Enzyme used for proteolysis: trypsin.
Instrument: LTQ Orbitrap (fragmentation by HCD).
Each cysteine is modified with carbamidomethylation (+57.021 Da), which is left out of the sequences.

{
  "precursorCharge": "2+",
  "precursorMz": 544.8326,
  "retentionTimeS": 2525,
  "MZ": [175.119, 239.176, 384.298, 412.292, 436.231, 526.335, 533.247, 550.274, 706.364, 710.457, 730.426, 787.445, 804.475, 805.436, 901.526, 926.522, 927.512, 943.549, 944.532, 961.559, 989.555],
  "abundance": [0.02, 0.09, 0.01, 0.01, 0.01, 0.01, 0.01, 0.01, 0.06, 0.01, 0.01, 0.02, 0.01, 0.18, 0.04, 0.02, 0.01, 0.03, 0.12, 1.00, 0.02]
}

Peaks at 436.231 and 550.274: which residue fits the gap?
A difference of 114.043 is observed; it matches asparagine (N), residue mass 114.043.

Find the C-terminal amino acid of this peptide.
Arginine, i.e. R.

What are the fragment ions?
y1 (175.119), y4 (436.231), y5 (550.274), y7 (706.364), y8 (805.436), y9 (961.559), b7 (710.457), y5-NH3 (533.247), y9-NH3 (944.532), int K[Dimethyl]VGV (412.292)

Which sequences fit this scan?
[Dimethyl]-VK[Dimethyl]VGVNGFGR
Reliability: 90%

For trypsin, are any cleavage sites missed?
Count: 0.

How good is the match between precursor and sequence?
The m/z should be 544.8324 in theory, so the error is +0.4 ppm.

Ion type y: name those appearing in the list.
y1, y4, y5, y7, y8 and y9.